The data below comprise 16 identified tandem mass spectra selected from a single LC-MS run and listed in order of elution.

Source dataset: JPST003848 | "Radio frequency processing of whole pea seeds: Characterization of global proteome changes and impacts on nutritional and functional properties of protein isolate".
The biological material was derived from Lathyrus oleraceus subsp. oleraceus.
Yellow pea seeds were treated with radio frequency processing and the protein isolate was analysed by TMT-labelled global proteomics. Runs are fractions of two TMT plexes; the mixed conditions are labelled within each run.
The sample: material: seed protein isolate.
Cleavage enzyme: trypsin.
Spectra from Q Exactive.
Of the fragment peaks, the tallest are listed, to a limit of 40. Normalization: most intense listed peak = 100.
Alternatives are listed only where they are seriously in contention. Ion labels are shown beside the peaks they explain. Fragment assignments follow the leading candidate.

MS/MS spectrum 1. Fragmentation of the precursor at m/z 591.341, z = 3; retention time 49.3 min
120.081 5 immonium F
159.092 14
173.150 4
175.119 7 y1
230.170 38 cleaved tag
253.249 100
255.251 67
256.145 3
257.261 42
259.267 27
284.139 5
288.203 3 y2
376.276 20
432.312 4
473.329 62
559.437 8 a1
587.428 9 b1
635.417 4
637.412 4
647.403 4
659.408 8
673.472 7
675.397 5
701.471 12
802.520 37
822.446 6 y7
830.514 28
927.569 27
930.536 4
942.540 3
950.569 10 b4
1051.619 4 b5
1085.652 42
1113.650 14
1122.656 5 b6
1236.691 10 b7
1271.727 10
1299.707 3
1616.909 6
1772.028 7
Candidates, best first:
1) [TMT6plex]-K[TMT6plex]FTDTANFTLR - 0.90
PTMs: a TMT 6/10/11-plex tag on the N-terminus and a TMT 6/10/11-plex tag on K1; Backbone bonds with an ion: 7 of 10; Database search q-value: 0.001; Observed mass: 1771.001 Da; Residues the ladder does not order: F2-D4, F8-T9
Likely interfering peptide: [TMT6plex]-K[TMT6plex]NEPWWPK[TMT6plex] [z=3] - y1 at 376.276, y2 at 473.329, y3 at 659.408, b2 at 701.471, b3 at 830.514, b4 at 927.569, y5 at 942.540, b5 at 1113.650

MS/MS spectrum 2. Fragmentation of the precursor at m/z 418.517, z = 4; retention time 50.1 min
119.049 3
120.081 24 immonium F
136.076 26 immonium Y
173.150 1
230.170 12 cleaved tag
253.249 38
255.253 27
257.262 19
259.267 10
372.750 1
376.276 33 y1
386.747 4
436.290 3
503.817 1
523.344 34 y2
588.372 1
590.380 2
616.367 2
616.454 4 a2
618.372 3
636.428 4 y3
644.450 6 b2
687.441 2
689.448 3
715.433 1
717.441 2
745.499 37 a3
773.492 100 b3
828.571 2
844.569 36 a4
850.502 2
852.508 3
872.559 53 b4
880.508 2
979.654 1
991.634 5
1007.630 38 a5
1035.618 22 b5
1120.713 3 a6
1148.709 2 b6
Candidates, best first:
1) [TMT6plex]-GK[TMT6plex]EVYLFK[TMT6plex] - 0.99
PTMs: a TMT 6/10/11-plex tag on the N-terminus, a TMT 6/10/11-plex tag on K2 and a TMT 6/10/11-plex tag on K8; Backbone bonds with an ion: 6 of 7; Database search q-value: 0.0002; Observed mass: 1670.039 Da; Residues the ladder does not order: G1-K2

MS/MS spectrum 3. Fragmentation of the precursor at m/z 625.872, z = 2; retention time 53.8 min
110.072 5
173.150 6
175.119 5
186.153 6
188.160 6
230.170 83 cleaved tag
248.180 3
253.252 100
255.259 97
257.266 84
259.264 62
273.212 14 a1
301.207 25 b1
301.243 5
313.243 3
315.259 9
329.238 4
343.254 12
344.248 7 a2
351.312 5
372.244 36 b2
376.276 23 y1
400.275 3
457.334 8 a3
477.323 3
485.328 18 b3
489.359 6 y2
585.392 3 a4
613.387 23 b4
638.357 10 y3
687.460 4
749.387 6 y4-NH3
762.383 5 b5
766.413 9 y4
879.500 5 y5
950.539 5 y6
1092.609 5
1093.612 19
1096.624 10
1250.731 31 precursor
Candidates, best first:
1) [+229.1629]-AAIQC[+45.9877]LK[+229.1629] - 0.90
Observed mass: 1249.729 Da

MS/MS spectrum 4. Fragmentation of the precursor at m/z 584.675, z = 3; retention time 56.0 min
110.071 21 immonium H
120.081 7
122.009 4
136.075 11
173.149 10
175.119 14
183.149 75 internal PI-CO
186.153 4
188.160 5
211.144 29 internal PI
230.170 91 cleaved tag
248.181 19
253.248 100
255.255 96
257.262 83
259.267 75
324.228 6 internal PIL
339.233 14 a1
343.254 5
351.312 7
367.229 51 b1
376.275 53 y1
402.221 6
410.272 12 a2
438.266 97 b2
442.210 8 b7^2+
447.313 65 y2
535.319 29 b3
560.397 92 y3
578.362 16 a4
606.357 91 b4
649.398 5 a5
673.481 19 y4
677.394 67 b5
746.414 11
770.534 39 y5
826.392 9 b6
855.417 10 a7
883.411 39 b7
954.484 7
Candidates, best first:
1) [+229.1629]-HAPAAC[+45.9877]GVPILAK[+229.1629] - 0.90
Observed mass: 1751.003 Da

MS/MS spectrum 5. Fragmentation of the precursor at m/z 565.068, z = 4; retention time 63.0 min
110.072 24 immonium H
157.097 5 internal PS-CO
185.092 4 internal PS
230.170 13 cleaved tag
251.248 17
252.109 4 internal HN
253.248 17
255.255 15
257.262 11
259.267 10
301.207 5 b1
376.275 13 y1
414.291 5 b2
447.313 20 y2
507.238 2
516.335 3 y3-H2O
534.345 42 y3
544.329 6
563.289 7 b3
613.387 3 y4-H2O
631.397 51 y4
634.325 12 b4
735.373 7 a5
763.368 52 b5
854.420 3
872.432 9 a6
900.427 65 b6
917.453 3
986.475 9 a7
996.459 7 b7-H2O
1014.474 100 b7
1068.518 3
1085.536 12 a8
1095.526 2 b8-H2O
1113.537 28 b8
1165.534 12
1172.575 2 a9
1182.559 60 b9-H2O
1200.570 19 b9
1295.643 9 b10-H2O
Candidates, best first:
1) [+229.1629]-ALC[+45.9877]AEHNVSLLTVPSAK[+229.1629] - 0.90
Observed mass: 2256.243 Da

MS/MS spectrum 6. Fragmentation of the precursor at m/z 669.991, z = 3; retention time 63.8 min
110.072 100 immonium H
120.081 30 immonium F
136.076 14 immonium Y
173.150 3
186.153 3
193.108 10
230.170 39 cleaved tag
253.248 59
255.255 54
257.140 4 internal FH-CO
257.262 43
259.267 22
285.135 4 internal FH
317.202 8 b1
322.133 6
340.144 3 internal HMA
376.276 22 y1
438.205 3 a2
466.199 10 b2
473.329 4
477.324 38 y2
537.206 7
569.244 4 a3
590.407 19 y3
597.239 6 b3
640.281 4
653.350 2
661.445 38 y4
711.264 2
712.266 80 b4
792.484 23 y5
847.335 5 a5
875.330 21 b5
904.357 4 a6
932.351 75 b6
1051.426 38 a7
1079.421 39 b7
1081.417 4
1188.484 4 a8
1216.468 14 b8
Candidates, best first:
1) [+229.1629]-SC[+45.9877]MDYGFHMAITK[+229.1629] - 0.90
Observed mass: 2006.951 Da

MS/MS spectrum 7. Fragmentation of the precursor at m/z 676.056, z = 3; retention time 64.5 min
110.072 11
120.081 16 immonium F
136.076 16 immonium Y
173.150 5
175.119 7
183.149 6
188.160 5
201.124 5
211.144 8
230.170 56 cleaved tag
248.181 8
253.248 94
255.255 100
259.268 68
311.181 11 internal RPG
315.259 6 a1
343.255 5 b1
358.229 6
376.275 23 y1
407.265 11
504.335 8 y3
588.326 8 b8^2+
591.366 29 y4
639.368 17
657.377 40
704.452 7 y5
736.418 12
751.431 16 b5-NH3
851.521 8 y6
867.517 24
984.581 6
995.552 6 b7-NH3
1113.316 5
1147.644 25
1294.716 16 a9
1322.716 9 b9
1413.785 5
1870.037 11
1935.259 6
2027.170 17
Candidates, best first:
1) [TMT6plex]-LDRPGPFYFISGAK[TMT6plex] - 0.90
PTMs: a TMT 6/10/11-plex tag on the N-terminus and a TMT 6/10/11-plex tag on K14; Backbone bonds with an ion: 6 of 13; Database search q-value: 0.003; Observed mass: 2025.146 Da; Residues the ladder does not order: D2-Y8, G12-A13

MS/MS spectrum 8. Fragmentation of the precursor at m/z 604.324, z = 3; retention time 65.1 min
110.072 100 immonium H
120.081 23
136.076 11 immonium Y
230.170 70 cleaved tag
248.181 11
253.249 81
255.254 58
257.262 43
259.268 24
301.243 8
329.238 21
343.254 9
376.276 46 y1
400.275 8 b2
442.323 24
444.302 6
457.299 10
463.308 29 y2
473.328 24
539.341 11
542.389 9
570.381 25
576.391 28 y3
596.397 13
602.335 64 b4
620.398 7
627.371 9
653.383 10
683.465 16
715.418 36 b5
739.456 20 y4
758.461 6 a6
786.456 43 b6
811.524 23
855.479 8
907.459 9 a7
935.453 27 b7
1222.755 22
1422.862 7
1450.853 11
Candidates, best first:
1) [+229.1629]-GLSDLAC[+45.9877]HYLSK[+229.1629] - 0.90
Observed mass: 1809.950 Da

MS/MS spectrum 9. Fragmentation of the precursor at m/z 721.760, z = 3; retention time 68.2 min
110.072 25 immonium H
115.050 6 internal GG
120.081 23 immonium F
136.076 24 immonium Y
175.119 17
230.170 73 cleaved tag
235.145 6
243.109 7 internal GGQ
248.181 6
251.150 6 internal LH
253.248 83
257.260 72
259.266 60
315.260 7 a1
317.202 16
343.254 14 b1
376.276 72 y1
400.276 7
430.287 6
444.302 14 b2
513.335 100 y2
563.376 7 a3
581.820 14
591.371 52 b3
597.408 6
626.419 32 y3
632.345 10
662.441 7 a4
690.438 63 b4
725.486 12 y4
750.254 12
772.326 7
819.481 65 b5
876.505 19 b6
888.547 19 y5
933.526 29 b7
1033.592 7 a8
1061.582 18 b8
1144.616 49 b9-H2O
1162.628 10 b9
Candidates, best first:
1) [TMT6plex]-LTFVEGGQTLYVLHK[TMT6plex] - 0.99
PTMs: a TMT 6/10/11-plex tag on the N-terminus and a TMT 6/10/11-plex tag on K15; Backbone bonds with an ion: 14 of 14; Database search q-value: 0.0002; Observed mass: 2162.258 Da; Residues the ladder does not order: none

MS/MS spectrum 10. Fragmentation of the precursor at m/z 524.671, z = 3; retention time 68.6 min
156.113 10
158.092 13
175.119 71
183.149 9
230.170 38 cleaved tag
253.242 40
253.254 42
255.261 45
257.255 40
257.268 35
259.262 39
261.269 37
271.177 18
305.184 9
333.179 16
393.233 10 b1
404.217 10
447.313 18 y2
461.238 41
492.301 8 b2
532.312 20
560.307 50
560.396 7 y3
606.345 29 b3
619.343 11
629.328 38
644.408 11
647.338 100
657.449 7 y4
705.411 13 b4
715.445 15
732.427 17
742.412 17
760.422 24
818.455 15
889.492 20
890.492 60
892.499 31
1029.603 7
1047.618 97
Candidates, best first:
1) [TMT6plex]-YVNVPLPIAK[TMT6plex] - 0.90
PTMs: a TMT 6/10/11-plex tag on the N-terminus and a TMT 6/10/11-plex tag on K10; Backbone bonds with an ion: 7 of 9; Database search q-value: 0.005; Observed mass: 1570.991 Da; Residues the ladder does not order: P5-L6, A9-K10

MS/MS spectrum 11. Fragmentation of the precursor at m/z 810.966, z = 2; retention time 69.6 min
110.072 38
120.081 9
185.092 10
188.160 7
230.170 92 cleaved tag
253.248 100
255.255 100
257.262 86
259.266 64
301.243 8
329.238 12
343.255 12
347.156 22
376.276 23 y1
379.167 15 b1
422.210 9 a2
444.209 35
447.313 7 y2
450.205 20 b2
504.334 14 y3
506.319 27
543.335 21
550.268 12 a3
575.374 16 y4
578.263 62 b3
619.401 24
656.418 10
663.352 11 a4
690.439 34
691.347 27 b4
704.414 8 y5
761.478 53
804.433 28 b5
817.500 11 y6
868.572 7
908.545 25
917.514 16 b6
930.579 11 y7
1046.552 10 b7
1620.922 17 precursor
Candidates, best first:
1) [+229.1629]-C[+45.9877]AQILLEAGAK[+229.1629] - 0.90
Observed mass: 1619.917 Da

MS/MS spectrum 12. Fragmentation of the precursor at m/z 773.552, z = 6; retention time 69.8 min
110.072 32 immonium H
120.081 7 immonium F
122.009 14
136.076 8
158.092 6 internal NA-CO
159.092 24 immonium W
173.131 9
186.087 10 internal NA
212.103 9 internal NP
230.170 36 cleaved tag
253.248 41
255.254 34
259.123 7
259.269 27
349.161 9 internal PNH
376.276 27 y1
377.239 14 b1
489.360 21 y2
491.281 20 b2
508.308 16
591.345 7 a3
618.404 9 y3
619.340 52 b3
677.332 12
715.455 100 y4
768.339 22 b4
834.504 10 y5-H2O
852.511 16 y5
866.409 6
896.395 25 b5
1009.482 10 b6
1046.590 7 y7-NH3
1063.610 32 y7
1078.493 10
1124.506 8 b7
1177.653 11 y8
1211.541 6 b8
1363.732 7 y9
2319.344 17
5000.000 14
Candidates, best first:
1) [+229.1629]-FNQC[+45.9877]QLDSINALEPDHRVESEAGLTETWNPNHPELK[+229.1629] - 0.90
Observed mass: 4635.268 Da

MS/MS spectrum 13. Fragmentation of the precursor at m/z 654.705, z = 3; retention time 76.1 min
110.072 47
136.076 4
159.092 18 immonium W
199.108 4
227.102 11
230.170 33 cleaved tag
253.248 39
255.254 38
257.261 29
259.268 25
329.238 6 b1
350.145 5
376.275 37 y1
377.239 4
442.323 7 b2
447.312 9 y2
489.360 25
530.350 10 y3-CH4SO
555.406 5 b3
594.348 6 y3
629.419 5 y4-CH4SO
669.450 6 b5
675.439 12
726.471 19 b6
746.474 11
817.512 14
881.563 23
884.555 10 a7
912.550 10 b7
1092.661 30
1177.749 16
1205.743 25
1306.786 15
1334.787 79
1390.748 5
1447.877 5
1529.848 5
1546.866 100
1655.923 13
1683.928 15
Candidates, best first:
1) [TMT6plex]-VLLGGGWPEMVM[Oxidation]AK[TMT6plex] - 0.95
PTMs: a TMT 6/10/11-plex tag on the N-terminus, oxidation on M12 and a TMT 6/10/11-plex tag on K14; Backbone bonds with an ion: 9 of 13; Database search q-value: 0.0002; Observed mass: 1961.093 Da; Residues the ladder does not order: P8-V11
Likely interfering peptide: [TMT6plex]-FFK[TMT6plex]PNLEPDHLAAWLK[TMT6plex] [z=4] - y2 at 489.360, y3 at 675.439, y4 at 746.474, y5 at 817.512, b3 at 881.563, b5 at 1092.661, b6 at 1205.743, b7 at 1334.787, b9 at 1546.866, b10 at 1683.928

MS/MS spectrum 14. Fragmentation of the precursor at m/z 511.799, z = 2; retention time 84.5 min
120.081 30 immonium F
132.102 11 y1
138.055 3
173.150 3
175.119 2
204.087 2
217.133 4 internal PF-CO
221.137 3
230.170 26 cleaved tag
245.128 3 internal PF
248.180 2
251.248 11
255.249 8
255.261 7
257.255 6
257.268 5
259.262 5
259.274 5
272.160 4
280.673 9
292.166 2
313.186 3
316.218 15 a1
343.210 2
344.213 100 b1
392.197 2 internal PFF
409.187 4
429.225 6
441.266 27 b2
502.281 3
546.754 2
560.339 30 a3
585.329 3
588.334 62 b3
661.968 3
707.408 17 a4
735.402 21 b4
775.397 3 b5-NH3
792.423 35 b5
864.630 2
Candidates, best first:
1) [TMT6plex]-NPFFGVL - 0.98
PTMs: a TMT 6/10/11-plex tag on the N-terminus; Backbone bonds with an ion: 6 of 6; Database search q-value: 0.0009; Observed mass: 1021.583 Da; Residues the ladder does not order: none

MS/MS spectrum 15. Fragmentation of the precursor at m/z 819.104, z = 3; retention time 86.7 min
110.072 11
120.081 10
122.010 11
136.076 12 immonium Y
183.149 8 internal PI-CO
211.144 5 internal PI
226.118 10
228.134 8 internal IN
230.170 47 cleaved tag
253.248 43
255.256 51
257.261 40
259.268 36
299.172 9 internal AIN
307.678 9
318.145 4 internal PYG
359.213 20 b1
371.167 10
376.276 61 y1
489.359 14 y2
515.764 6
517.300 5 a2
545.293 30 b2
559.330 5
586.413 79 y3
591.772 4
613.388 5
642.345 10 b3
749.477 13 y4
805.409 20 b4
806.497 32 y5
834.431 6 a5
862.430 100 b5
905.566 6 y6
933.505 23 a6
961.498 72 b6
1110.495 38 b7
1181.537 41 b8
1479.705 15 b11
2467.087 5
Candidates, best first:
1) [+229.1629]-EWPYGVC[+45.9877]AINAAVGYPIK[+229.1629] - 0.90
Observed mass: 2454.290 Da

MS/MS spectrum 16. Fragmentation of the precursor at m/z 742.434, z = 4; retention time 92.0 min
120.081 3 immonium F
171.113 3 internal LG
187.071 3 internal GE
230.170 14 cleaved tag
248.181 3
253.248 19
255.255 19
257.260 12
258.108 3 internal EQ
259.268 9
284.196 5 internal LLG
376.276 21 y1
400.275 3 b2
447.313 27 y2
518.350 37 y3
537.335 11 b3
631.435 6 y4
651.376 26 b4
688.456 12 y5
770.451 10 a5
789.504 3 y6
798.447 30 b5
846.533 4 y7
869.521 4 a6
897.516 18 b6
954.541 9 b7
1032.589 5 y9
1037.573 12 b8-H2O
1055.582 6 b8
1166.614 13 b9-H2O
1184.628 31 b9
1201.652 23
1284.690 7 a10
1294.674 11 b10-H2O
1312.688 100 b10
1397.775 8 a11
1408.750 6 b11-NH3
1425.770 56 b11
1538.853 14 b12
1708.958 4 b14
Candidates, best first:
1) [TMT6plex]-LGHNFVGTEQILLGLIGEGTGIAAK[TMT6plex] - 0.99
PTMs: a TMT 6/10/11-plex tag on the N-terminus and a TMT 6/10/11-plex tag on K25; Backbone bonds with an ion: 20 of 24; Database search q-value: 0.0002; Observed mass: 2965.707 Da; Residues the ladder does not order: L1-G2, L13-G14, G17-E18